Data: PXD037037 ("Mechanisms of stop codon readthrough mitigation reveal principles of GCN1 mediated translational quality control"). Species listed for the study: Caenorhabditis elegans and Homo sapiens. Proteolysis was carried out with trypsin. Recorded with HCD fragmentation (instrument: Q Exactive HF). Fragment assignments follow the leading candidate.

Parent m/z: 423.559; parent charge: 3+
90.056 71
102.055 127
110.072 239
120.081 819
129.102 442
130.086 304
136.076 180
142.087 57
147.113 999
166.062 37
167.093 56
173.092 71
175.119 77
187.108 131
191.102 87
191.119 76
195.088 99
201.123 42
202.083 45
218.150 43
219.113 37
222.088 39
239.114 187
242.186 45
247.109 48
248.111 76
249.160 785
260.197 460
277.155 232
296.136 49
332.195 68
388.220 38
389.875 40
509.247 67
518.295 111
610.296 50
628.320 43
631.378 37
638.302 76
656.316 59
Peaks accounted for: immonium E at 102.055; immonium H at 110.072; y1-H2O at 129.102; y1-NH3 at 130.086; y1 at 147.113; y2-NH3 at 201.123; y2 at 218.150; b2 at 239.114; b3 at 296.136; y3 at 332.195; y10^3 at 389.875; b5 at 509.247; y4 at 518.295; y5 at 631.378
Ranking:
- THGVNELK(+58.01)NAK, probability 75%
Observed mass: 1267.655 Da